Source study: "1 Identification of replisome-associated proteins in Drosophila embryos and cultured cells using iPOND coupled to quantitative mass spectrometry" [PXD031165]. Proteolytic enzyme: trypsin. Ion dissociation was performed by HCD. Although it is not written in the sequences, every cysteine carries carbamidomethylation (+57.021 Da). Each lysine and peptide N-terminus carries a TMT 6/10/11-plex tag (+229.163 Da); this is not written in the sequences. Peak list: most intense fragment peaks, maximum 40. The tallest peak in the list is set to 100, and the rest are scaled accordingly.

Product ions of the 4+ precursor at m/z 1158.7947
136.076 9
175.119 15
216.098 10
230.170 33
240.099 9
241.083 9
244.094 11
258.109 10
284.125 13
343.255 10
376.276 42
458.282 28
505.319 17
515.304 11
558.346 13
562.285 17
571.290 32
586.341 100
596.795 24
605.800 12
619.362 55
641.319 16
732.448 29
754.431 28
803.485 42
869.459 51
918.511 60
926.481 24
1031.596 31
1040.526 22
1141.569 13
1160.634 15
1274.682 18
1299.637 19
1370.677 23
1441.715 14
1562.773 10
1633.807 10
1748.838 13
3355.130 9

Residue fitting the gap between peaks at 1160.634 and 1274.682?
The step is 114.048; asparagine (N) has residue mass 114.043 and matches it.

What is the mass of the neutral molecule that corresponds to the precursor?
4631.150 Da; that is (m/z − 1.00728) times 4.

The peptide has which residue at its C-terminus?
Lysine (K).

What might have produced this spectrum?
LDGAPADGNTSAAAGNNEEESEALEQIDACQNEIDALNEK 0.99

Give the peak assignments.
376.276  y1
505.319  y2
619.362  y3
732.448  y4
803.485  y5
918.511  y6
1031.596  y7
1160.634  y8
1274.682  y9
1562.773  y11
1633.807  y12
1748.838  y13
343.255  b1
458.282  b2
515.304  b3
586.341  b4
754.431  b6
869.459  b7
926.481  b8
1040.526  b9
1141.569  b10
1299.637  b12
1370.677  b13
1441.715  b14
558.346  a4
216.098  NT internal
240.099  EQ-H2O internal
244.094  NE internal
258.109  EQ internal
284.125  PAD internal
230.170  cleaved tag